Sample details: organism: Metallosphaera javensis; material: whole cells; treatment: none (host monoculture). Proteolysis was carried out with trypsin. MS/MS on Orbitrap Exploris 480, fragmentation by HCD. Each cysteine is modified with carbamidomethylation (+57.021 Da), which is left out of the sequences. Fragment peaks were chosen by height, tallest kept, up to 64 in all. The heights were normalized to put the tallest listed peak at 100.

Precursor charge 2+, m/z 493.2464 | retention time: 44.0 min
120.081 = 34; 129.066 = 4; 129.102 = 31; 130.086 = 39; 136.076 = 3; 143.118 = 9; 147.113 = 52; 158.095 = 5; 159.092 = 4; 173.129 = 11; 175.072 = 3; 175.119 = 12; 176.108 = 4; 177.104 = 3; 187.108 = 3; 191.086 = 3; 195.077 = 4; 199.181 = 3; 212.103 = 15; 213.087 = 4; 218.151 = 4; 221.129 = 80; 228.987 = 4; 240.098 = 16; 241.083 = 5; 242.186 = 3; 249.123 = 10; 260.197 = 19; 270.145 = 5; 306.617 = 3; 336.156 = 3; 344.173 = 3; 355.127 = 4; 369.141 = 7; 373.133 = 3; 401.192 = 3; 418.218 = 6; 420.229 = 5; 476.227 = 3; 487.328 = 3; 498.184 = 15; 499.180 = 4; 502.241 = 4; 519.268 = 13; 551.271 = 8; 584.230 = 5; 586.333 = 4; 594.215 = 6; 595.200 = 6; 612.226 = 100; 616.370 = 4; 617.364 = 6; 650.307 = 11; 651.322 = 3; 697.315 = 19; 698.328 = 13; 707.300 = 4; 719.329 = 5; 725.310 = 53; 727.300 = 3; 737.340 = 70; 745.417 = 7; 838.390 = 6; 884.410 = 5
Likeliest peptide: SSLFMAMK(me)G - possible
Fragment ions:
120.081 = 34 = imm F; 129.066 = 4 = unknown; 129.102 = 31 = unknown; 130.086 = 39 = unknown; 136.076 = 3 = unknown; 143.118 = 9 = unknown; 147.113 = 52 = unknown; 158.095 = 5 = unknown; 159.092 = 4 = unknown; 173.129 = 11 = unknown; 175.072 = 3 = b2; 175.119 = 12 = unknown; 176.108 = 4 = unknown; 177.104 = 3 = unknown; 187.108 = 3 = unknown; 191.086 = 3 = unknown; 195.077 = 4 = unknown; 199.181 = 3 = unknown; 212.103 = 15 = unknown; 213.087 = 4 = unknown; 218.151 = 4 = y2; 221.129 = 80 = unknown; 228.987 = 4 = unknown; 240.098 = 16 = unknown; 241.083 = 5 = unknown; 242.186 = 3 = unknown; 249.123 = 10 = unknown; 260.197 = 19 = unknown; 270.145 = 5 = b3-H2O; 306.617 = 3 = unknown; 336.156 = 3 = unknown; 344.173 = 3 = unknown; 355.127 = 4 = unknown; 369.141 = 7 = unknown; 373.133 = 3 = unknown; 401.192 = 3 = unknown; 418.218 = 6 = unknown; 420.229 = 5 = y4; 476.227 = 3 = unknown; 487.328 = 3 = unknown; 498.184 = 15 = unknown; 499.180 = 4 = unknown; 502.241 = 4 = unknown; 519.268 = 13 = unknown; 551.271 = 8 = y5; 584.230 = 5 = unknown; 586.333 = 4 = unknown; 594.215 = 6 = unknown; 595.200 = 6 = unknown; 612.226 = 100 = unknown; 616.370 = 4 = unknown; 617.364 = 6 = unknown; 650.307 = 11 = unknown; 651.322 = 3 = unknown; 697.315 = 19 = unknown; 698.328 = 13 = unknown; 707.300 = 4 = unknown; 719.329 = 5 = unknown; 725.310 = 53 = unknown; 727.300 = 3 = unknown; 737.340 = 70 = unknown; 745.417 = 7 = unknown; 838.390 = 6 = unknown; 884.410 = 5 = unknown